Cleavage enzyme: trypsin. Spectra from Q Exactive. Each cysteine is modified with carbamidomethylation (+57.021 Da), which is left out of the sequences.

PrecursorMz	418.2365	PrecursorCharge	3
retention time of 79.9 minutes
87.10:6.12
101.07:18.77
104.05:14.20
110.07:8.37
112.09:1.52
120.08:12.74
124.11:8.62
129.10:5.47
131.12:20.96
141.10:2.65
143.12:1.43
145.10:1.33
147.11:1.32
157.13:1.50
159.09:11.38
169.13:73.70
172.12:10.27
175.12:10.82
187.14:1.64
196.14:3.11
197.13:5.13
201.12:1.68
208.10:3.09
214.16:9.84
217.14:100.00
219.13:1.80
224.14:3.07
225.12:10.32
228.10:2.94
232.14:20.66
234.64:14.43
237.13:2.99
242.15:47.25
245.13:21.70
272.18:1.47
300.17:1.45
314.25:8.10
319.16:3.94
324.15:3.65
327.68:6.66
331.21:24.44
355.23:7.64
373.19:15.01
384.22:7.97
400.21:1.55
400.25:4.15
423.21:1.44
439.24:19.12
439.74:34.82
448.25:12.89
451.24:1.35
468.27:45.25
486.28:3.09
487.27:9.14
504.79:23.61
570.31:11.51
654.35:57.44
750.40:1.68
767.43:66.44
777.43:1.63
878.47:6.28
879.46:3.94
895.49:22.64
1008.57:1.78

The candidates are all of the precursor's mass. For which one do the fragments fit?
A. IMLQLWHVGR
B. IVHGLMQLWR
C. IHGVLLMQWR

IMLQLWHVGR, listed as A.

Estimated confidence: 0.99
Matched peaks: imm Q at 101.07; imm M at 104.05; imm H at 110.07; imm R-NH3 at 112.09; imm W at 159.09; y1 at 175.12; int(LQ-CO) at 214.16; a2 at 217.14; y2 at 232.14; y4++ at 234.64; int(HV) at 237.13; int(LQ) at 242.15; b2 at 245.13; int(LW-CO) at 272.18; int(LW) at 300.17; y5-NH3++ at 319.16; int(WH) at 324.15; y5++ at 327.68; y3 at 331.21; int(LQL) at 355.23; int(MLQ) at 373.19; y6++ at 384.22; int(WHV) at 423.21; y7-NH3++ at 439.74; y7++ at 448.25; y4-NH3 at 451.24; y4 at 468.27; b4 at 486.28; y8++ at 504.79; y9++ at 570.31; y5 at 654.35; y6-NH3 at 750.40; y6 at 767.43; y7 at 895.49; y8 at 1008.57